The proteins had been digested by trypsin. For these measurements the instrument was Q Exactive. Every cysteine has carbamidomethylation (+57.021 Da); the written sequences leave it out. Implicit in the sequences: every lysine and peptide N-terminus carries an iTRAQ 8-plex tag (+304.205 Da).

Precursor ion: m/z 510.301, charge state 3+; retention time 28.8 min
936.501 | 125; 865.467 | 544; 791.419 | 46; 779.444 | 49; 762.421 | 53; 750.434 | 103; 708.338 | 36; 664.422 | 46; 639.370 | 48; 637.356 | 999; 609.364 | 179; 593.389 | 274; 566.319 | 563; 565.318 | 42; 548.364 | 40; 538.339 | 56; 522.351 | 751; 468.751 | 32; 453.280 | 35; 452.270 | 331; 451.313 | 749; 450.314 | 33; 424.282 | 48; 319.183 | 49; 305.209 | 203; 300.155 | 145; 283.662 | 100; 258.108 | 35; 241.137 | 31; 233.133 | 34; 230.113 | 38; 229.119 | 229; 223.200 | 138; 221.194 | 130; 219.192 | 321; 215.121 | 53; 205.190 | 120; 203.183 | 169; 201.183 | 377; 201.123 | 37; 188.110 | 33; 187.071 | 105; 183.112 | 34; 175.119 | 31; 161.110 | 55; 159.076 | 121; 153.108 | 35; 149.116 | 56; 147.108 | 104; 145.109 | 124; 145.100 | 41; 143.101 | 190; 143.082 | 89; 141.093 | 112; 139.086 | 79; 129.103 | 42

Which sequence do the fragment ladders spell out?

The precursor m/z of 510.301 at charge 3+ translates to a neutral mass of 1527.881 Da.

From a start of water plus a proton (19.018), the y ions read from the C-terminal end:
y1 451.313: +432.295 = K(+304.21)
y2 522.351: +71.038 = A
y3 593.389: +71.038 = A
y4 664.422: +71.033 = A
y5 779.444: +115.022 = D
From the last y ion up to MH+: 749.44 = an open gap

b ladder, starting at 1.007 for a proton, read from the N-terminus:
b1 452.270: +451.263 = F with the terminal +304.21
b ion 566.319: +114.049 = maybe N, or G + G
b ion 637.356: +71.037 = A
b ion 750.434: +113.078 = L/I
b ion 865.467: +115.033 = D
b ion 936.501: +71.034 = A
Final b -> MH+ less water: 574.38 = an open gap

That gives F[114.049 Da]ALDAAAK; these steps do not settle the rest. Any L could be I.

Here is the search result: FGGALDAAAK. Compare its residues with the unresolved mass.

114.049 = GG (calculated 114.043)
Whole peptide: calculated 1527.887 Da, measured 1527.881.

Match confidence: confident, 99%
Annotation: b4 637.356; y2 522.351; y1 451.313; b3 566.319; b6 865.467; b1 452.270; y3 593.389; int. LD 229.119; tag ion 305.209; a4 609.364; int. ALD 300.155; b7 936.501; int. DA-CO 159.076; int. DA 187.071; b5 750.434; int. AA 143.082; y5-NH3 762.421; y5 779.444; a1 424.282; y4 664.422; int. LD-CO 201.123; int. DAA 258.108